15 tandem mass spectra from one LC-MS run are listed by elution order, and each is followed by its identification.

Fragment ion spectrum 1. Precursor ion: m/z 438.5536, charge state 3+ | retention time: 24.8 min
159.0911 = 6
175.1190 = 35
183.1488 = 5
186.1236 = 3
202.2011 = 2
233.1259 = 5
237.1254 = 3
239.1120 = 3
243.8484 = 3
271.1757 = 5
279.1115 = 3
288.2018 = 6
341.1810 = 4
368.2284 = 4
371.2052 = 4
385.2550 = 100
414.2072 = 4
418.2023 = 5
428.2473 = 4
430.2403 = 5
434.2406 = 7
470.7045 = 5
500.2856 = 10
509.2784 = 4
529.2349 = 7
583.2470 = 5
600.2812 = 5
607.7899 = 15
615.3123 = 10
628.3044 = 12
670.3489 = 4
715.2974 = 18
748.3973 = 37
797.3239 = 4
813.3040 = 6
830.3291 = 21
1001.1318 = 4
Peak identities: 175.12 y1, 288.20 y2, 385.26 y3, 500.29 y4, 615.31 y5, 607.79 y10(2+), 371.21 b3, 628.30 b5, 271.18 y2-17, 368.23 y3-17, 414.21 int. REQ, 529.23 int. DREQ
Assignment: VDREQADDPIR
Confidence: almost certain
Monoisotopic mass: 1312.6371 Da; Error: +1.4 ppm; Share of listed intensity explained: 56%; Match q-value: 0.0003

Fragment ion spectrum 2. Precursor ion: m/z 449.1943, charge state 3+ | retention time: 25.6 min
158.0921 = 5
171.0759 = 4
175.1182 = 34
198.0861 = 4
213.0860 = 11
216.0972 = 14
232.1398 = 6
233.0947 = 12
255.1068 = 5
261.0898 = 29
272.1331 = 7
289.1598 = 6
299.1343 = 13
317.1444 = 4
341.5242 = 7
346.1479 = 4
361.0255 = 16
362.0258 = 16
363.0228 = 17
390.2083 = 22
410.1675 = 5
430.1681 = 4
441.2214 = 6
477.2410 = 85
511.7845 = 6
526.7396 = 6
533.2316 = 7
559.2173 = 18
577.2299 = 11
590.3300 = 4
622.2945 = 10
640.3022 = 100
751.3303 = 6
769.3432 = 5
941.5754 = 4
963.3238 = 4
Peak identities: 175.12 y1, 289.16 y2, 390.21 y3, 477.24 y4, 640.30 y5, 769.34 y6, 261.09 b2, 577.23 b5, 158.09 y1-17, 272.13 y2-17, 622.29 y5-18, 751.33 y6-18, 559.22 b5-18, 233.09 a2, 198.09 int. TN-18, 216.10 int. TN, 299.13 int. TNT-18, 317.14 int. TNT
Assignment: METNTEYSTNR
Confidence: almost certain
Monoisotopic mass: 1344.5616 Da; Error: -0.4 ppm; Share of listed intensity explained: 75%; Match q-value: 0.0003

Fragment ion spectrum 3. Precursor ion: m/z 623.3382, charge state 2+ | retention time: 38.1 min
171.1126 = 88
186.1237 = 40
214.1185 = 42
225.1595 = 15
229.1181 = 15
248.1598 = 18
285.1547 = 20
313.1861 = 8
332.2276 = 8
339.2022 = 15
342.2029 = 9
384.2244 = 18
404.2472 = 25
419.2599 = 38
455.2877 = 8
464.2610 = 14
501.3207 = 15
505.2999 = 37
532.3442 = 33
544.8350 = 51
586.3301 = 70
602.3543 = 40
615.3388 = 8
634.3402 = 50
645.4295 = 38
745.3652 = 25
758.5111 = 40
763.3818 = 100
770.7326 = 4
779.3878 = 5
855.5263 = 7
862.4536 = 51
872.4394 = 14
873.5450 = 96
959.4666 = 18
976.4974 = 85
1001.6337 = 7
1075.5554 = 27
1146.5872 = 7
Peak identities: 404.25 y3, 976.50 y9, 1075.56 y10, 1146.59 y11, 171.11 b2, 745.37 b8, 959.47 y9-17
Assignment: VAVTGTTDPEKK
Confidence: highly likely
Monoisotopic mass: 1244.6612 Da; Error: +0.5 ppm; Share of listed intensity explained: 23%; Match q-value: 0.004

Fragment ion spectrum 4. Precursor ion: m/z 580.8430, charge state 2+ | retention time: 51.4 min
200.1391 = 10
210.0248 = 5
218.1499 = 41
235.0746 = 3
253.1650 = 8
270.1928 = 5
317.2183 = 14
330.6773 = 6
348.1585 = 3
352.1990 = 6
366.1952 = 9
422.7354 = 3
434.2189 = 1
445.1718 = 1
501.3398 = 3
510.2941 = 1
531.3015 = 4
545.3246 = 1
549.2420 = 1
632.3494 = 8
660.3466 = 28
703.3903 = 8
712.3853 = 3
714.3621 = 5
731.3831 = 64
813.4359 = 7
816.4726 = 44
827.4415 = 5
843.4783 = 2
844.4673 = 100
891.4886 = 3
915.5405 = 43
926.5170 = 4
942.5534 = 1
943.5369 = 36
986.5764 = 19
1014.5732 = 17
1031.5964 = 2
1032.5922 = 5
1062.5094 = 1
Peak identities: 218.15 y2, 317.22 y3, 501.34 y5, 891.49 y8, 270.19 b2, 531.30 b4, 660.35 b5, 330.68 b5(2+), 731.38 b6, 366.20 b6(2+), 844.47 b7, 422.74 b7(2+), 943.54 b8, 1014.57 b9, 200.14 y2-18, 253.17 b2-17, 714.36 b6-17, 827.44 b7-17, 926.52 b8-17, 632.35 a5, 703.39 a6, 816.47 a7, 915.54 a8, 986.58 a9
Assignment: LRFNEALVAK
Confidence: almost certain
Monoisotopic mass: 1159.6713 Da; Error: +0.1 ppm; Share of listed intensity explained: 91%; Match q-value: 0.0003

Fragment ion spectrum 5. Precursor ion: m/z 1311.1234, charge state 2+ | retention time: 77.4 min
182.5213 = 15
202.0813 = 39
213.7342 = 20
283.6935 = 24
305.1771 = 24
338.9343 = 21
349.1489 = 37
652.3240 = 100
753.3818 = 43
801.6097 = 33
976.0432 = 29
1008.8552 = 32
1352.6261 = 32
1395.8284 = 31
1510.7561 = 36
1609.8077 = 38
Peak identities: 305.18 y3, 652.32 y6, 753.38 y7, 1510.76 y15, 1609.81 y16, 202.08 b2, 349.15 b3
Assignment: SNFYNLEGSVSAGKDAVETPSYSAK
Confidence: highly likely
Monoisotopic mass: 2620.2293 Da; Error: +1.1 ppm; Share of listed intensity explained: 57%; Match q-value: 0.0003

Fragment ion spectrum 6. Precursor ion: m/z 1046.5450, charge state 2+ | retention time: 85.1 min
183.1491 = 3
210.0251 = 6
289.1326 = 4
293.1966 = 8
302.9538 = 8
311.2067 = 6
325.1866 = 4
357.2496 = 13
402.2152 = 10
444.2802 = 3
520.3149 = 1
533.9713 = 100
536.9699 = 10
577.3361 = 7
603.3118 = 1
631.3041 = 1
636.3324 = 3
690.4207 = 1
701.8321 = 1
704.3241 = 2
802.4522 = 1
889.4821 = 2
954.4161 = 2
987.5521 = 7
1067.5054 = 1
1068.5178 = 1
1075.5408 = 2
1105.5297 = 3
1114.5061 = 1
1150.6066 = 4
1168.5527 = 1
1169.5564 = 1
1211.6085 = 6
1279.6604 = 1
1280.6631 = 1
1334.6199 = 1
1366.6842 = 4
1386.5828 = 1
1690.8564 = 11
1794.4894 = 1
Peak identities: 357.25 y3, 520.31 y4, 577.34 y5, 690.42 y6, 987.55 y9, 1150.61 y10, 1279.66 y11, 1366.68 y12, 1690.86 y15, 289.13 b2, 402.22 b3, 1105.53 b9, 701.83 b12(2+), 325.19 int. IPN, 631.30 int. PEAIGY, 704.32 int. PNLSEY, 1280.66 y11 isotope
Assignment: KC(cam)IPNLSEYPEAIGYPIK
Confidence: almost certain
Monoisotopic mass: 2091.0711 Da; Error: +2.1 ppm; Share of listed intensity explained: 31%; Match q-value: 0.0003

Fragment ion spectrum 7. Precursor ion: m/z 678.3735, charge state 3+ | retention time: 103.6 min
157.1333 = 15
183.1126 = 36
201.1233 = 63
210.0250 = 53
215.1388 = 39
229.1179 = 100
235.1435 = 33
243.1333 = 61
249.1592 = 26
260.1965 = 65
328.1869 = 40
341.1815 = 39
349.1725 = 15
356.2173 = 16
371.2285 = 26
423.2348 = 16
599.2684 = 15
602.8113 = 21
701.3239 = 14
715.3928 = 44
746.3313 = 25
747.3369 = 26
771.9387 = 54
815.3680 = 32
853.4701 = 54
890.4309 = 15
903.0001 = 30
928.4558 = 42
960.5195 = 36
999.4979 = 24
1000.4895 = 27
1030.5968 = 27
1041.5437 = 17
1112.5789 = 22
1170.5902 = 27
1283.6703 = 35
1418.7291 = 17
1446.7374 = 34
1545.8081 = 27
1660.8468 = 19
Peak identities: 260.20 y2, 1030.60 y9, 715.39 y12(2+), 771.94 y13(2+), 853.47 y14(2+), 903.00 y15(2+), 960.52 y16(2+), 229.12 b2, 328.19 b3, 371.23 y3-18, 201.12 a2, 215.14 int. LE-28, 243.13 int. LE, 356.22 int. LEI
Assignment: IDVYINERPGINFLEIK
Confidence: highly likely
Monoisotopic mass: 2032.0993 Da; Error: -0.3 ppm; Share of listed intensity explained: 49%; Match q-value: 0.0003

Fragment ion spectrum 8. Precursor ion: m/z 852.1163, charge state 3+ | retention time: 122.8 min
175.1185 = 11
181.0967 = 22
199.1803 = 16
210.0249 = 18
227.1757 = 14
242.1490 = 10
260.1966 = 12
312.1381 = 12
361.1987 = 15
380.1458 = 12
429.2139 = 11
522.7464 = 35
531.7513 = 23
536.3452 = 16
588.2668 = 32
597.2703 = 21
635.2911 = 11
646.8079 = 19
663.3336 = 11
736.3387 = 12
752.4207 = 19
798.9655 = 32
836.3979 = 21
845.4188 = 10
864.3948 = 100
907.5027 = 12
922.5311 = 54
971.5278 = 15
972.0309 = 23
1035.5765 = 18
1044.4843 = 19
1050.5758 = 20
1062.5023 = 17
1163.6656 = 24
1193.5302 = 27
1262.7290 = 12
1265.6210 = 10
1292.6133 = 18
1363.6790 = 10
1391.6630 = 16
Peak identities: 260.20 y2, 536.35 y4, 752.42 y6, 922.53 y8, 1050.58 y9, 1163.67 y10, 1262.73 y11, 635.29 b7, 736.34 b8, 864.39 b9, 1062.50 b11, 531.75 b11(2+), 1193.53 b12, 597.27 b12(2+), 1292.61 b13, 646.81 b13(2+), 1391.66 b14, 845.42 b17(2+), 1044.48 b11-18, 522.75 b11-18(2+), 588.27 b12-18(2+), 836.40 a9, 1363.68 a14, 199.18 int. LI-28, 227.18 int. LI, 242.15 int. LQ, 380.15 int. SEY, 429.21 int. PTMV
Assignment: RGGGYGSTQPTMVVLQGLSEYLIK
Confidence: almost certain
Monoisotopic mass: 2553.3261 Da; Error: +0.4 ppm; Share of listed intensity explained: 75%; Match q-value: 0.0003

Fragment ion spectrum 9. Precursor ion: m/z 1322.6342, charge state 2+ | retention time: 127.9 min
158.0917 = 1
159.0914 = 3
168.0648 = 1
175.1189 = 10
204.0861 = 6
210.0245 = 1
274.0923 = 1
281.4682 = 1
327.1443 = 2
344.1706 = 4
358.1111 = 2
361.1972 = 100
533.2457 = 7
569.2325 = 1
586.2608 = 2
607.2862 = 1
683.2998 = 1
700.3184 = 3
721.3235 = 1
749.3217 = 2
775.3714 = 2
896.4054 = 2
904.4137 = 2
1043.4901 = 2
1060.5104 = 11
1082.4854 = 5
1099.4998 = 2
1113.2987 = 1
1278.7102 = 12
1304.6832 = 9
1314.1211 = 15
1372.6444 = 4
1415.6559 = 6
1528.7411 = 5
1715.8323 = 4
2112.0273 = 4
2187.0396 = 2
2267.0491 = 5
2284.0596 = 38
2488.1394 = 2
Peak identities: 175.12 y1, 361.20 y2, 533.25 y4, 775.37 y6, 904.41 y7, 1060.51 y8, 1099.50 b9, 2112.03 b18, 2284.06 b20, 158.09 y1-17, 344.17 y2-17, 1043.49 y8-17, 1415.66 y12-17, 1528.74 y13-17, 586.26 b6-17, 749.32 b7-17, 2267.05 b20-17, 1314.12 prec-17(2+), 159.09 imm(W)
Assignment: IGGFNNYFWIGLSDRELEGDWR
Confidence: highly likely
Monoisotopic mass: 2643.2506 Da; Error: +1.2 ppm; Share of listed intensity explained: 77%; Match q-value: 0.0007

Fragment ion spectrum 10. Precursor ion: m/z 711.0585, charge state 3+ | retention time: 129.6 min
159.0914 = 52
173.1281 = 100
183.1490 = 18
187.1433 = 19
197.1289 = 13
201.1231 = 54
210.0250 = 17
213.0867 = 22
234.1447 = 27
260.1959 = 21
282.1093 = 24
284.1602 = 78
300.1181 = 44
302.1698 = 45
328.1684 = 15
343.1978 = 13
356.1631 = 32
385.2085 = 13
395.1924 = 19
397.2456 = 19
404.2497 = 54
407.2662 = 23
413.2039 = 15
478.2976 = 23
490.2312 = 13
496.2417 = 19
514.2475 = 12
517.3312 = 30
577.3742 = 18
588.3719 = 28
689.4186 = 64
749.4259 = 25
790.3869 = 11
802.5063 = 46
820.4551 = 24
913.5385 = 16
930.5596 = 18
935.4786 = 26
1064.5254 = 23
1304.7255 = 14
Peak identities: 234.14 y2, 404.25 y4, 517.33 y5, 588.37 y6, 689.42 y7, 802.51 y8, 930.56 y9, 1304.73 y12, 201.12 b2, 302.17 b3, 913.54 y9-17, 284.16 b3-18, 397.25 b4-18, 173.13 a2, 213.09 int. PD, 282.11 int. PDS-18, 300.12 int. PDS, 343.20 int. QIT, 413.20 int. LPDS, 514.25 int. PDSIT, 159.09 imm(W)
Assignment: SITLPDSITSWQITAIGLSK
Confidence: almost certain
Monoisotopic mass: 2130.1572 Da; Error: -1.7 ppm; Share of listed intensity explained: 67%; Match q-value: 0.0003

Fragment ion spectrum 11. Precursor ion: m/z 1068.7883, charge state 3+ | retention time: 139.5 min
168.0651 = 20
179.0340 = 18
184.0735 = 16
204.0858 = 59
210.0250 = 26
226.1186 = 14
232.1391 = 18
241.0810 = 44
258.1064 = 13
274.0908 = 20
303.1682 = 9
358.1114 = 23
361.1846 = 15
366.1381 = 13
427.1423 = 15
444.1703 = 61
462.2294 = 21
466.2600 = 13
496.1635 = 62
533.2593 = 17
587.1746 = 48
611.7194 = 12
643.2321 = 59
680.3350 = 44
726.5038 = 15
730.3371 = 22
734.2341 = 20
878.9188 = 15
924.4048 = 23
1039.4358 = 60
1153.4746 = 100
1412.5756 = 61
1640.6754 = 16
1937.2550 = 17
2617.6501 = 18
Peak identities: 232.14 y2, 361.18 y3, 462.23 y4, 533.26 y5, 680.34 y6, 924.40 y8, 1039.44 y9, 1153.47 y10, 1412.58 y12, 241.08 b2, 427.14 b4, 587.17 b5, 734.23 b6, 258.11 int. QE
Assignment: (pyro)-QEEGC(cam)FISIFQEQNVC(cam)VNDEDFATEGR
Confidence: almost certain
Monoisotopic mass: 3203.3448 Da; Error: -0.5 ppm; Share of listed intensity explained: 49%; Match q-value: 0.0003

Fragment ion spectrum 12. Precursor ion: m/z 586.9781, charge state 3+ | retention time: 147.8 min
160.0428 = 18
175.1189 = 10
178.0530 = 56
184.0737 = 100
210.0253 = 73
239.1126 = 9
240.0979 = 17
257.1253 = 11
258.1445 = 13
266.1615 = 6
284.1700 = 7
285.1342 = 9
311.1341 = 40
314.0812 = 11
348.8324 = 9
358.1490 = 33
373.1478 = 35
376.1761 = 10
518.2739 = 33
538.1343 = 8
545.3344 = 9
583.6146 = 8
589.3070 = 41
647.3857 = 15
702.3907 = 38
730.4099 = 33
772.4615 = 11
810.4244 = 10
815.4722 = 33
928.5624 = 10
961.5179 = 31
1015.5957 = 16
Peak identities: 284.17 y2, 518.27 y4, 589.31 y5, 702.39 y6, 815.47 y7, 928.56 y8, 1015.60 y9, 266.16 y2-18, 258.14 a3
Assignment: (ac)-SGVQQAMSLLIASFHK
Confidence: highly likely
Monoisotopic mass: 1757.9134 Da; Error: -0.6 ppm; Share of listed intensity explained: 26%; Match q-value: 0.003

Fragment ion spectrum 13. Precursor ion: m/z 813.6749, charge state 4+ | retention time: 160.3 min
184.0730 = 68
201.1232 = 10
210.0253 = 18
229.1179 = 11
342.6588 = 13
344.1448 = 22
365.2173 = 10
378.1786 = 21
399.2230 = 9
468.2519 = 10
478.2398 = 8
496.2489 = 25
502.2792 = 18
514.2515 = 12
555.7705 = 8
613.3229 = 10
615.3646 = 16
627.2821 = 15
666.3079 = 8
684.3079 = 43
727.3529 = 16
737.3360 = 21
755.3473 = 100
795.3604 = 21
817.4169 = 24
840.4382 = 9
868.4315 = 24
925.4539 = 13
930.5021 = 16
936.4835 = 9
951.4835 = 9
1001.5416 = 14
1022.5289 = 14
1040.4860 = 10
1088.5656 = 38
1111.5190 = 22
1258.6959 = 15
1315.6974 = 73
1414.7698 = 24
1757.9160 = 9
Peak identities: 365.22 y3, 502.28 y4, 615.36 y5, 817.42 y7, 930.50 y8, 1001.54 y9, 1088.57 y10, 1258.70 y12, 1315.70 y13, 1414.77 y14, 1757.92 y17, 496.25 b5, 478.24 b5-18, 344.14 int. IDD
Assignment: HGSTIM(ox)GAIGNAVGVIDDLVGGLSALSDLHAFK
Confidence: highly likely
Monoisotopic mass: 3250.6656 Da; Error: +1.5 ppm; Share of listed intensity explained: 37%; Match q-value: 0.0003

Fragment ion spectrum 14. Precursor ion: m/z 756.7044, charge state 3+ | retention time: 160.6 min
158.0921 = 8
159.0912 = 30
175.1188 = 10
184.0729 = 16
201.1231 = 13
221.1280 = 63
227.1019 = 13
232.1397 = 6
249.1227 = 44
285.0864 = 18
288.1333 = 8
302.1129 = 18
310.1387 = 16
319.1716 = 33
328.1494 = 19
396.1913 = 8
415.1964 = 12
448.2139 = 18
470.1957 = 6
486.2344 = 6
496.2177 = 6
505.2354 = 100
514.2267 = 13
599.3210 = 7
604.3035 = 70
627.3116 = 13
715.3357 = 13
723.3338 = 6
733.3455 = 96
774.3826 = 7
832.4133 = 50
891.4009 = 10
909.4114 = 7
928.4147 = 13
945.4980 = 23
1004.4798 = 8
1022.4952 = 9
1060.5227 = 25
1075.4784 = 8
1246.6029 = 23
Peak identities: 175.12 y1, 232.14 y2, 319.17 y3, 448.21 y4, 505.24 y5, 604.30 y6, 733.35 y7, 832.41 y8, 945.50 y9, 1060.52 y10, 1246.60 y11, 249.12 b2, 396.19 b3, 723.33 b6, 909.41 b7, 1022.50 b8, 158.09 y1-17, 715.34 y7-18, 891.40 b7-18, 1004.48 b8-18, 221.13 a2, 227.10 int. PE, 288.13 int. TW, 302.11 int. WD, 310.14 int. PET-18, 328.15 int. PET, 415.20 int. IWD, 514.23 int. PETW, 627.31 int. PETWI, 159.09 imm(W)
Assignment: TFFPETWIWDLVEVGESGR
Confidence: almost certain
Monoisotopic mass: 2267.0899 Da; Error: +0.7 ppm; Share of listed intensity explained: 89%; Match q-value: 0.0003

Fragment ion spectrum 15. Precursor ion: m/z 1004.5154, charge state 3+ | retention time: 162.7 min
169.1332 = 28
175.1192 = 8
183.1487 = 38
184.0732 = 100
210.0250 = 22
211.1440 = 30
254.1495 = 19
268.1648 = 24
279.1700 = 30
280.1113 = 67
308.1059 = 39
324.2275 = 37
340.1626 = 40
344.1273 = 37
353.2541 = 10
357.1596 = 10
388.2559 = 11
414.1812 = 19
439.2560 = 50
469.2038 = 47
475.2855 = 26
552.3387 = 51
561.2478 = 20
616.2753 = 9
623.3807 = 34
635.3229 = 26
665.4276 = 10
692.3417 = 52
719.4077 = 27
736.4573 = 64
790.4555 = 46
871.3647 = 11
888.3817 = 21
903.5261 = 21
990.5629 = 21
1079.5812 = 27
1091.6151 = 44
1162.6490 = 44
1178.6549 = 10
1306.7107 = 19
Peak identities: 279.17 y2, 635.32 y5, 692.34 y6, 211.14 b2, 324.23 b3, 552.34 b5, 665.43 b6, 736.46 b7, 1079.58 b10, 1178.65 b11, 1306.71 b13, 183.15 a2, 254.15 int. VGP, 340.16 int. PNQ, 344.13 int. PMD, 357.16 int. PVC(cam), 414.18 int. GPVC(cam), 439.26 int. PIID, 469.20 int. PNQE, 616.28 int. PNQEF, 623.38 int. PIIDIA
Assignment: LPIIDIAPMDVGAPNQEFGIEVGPVC(cam)FL
Confidence: highly likely
Monoisotopic mass: 3010.5184 Da; Error: +2.0 ppm; Share of listed intensity explained: 53%; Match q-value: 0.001

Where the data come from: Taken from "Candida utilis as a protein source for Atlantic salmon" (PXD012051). Taxon: Salmo salar. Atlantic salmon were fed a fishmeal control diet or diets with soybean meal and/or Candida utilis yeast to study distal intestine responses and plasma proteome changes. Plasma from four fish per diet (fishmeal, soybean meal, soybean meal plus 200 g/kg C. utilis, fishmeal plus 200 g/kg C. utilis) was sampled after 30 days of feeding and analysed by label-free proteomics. Experimental condition: material: blood plasma. For digestion, trypsin was used. Instrument used: Q Exactive.